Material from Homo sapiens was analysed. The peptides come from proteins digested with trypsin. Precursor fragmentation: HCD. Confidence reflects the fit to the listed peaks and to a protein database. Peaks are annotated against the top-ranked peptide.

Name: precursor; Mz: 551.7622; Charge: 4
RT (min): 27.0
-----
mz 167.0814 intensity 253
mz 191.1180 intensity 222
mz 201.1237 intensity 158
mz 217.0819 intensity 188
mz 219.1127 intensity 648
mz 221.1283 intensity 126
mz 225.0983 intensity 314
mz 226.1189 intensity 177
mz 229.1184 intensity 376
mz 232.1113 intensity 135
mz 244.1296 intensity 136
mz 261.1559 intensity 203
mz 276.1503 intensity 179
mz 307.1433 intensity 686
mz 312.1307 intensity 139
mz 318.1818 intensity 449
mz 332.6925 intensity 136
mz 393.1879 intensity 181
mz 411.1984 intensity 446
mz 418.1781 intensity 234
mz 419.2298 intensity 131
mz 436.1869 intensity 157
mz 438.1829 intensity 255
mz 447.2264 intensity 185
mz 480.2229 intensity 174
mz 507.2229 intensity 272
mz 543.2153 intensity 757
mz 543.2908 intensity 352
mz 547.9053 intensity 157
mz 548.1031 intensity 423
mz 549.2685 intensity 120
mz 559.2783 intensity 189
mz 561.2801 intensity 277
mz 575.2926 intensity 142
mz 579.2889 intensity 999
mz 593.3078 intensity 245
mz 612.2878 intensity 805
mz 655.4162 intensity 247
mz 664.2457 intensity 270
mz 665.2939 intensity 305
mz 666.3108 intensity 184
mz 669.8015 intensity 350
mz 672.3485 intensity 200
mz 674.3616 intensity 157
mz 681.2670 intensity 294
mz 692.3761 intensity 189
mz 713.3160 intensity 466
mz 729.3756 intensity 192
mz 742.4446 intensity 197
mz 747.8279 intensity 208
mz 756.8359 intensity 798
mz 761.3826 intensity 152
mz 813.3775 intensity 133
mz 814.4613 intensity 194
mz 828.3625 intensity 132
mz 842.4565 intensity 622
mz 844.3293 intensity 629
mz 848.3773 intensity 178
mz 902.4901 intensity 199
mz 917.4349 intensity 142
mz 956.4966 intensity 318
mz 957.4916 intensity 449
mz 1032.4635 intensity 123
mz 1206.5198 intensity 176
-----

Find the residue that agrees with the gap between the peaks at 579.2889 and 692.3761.
The peaks are 113.0872 apart, matching leucine or isoleucine (L/I) with residue mass 113.0841.

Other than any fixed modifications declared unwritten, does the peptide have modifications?
Yes (deamidation on N15 and carbamidomethylation on C20).

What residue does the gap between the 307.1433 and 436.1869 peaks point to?
It works out to 129.0436, which fits glutamate (E) (residue mass 129.0426).

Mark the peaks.
307.1433: y2 +C[Carbamidomethyl]K
436.1869: y3 +E
507.2229: y4 +A
665.2939: y6 +GT
612.2878: y11²⁺
669.8015: y12²⁺ +D
713.3160: y13²⁺ +S
756.8359: y14²⁺ +S
813.3775: y15²⁺ +L
411.1984: b4
579.2889: b6 +PA
692.3761: b7 +L
418.1781: y3-H2O
747.8279: y14-H2O²⁺
393.1879: b4-H2O
561.2801: b6-H2O
674.3616: b7-H2O
312.1307: SHS internal

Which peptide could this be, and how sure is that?
VSHSPALSSDVRSTN[Deamidated]GTAEC[Carbamidomethyl]K (secure)